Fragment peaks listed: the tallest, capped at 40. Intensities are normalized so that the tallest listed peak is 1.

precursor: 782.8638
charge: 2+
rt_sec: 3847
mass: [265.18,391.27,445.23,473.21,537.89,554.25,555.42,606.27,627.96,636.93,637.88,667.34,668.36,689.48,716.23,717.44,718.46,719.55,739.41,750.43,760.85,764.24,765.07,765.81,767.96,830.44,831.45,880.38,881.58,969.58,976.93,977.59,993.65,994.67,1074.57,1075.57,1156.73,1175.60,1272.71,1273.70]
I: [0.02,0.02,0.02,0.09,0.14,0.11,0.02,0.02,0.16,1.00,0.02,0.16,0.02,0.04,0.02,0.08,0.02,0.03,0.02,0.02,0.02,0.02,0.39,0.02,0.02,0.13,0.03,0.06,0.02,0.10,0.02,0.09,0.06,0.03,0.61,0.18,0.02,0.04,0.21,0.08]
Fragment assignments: 636.93 is y10++ | 1074.57 is y8+ | 1272.71 is y10+ | 1075.57 is y8+ isotope | 667.34 is y5+ | 627.96 is y10-H2O++ | 537.89 is y8++ | 830.44 is y6+ | 554.25 is y4+ | 977.59 is y7+ | 473.21 is b4-H2O+ | 717.44 is b6-H2O+ | 1273.70 is y10+ isotope | 880.38 is b7-H2O+ | 993.65 is b8-H2O+ | 1175.60 is y9+ | 831.45 is y6+ isotope | 994.67 is b8-H2O+ isotope | 265.18 is a2+ | 555.42 is y4+ isotope | 668.36 is y5+ isotope | 391.27 is y3+
Putative peptide: EYPTPFYIYDEK (prob. 99%)
Elemental formula: C76H101N13O23 | Monoisotopic mass: 1563.7133 Da | Cleavages seen: 8 of 11 | Source protein: Diaminopimelate decarboxylase (SAMN02745229_00903, A0A1M5W4P7) | Residues: 17-28 | Taxon: Butyrivibrio fibrisolvens | Order not fixed by the main ion series: E1-Y2, D10-K12

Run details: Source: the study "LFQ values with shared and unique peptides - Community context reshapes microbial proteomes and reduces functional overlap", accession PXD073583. Synthetic consortia of gut-derived bacteria were grown as single cultures, pairwise cultures and four-member communities in YCFA medium with wheat straw fiber or fructose as the carbon source. Proteomes of cell pellets and supernatants were profiled to test how community partners, versus carbon source, shape each species' protein abundance and functional overlap. Conditions of this sample: medium: YCFA medium. The protein sample was treated with trypsin for digestion. The spectra were recorded with CID fragmentation. Fragment tolerance: 0.5 m/z.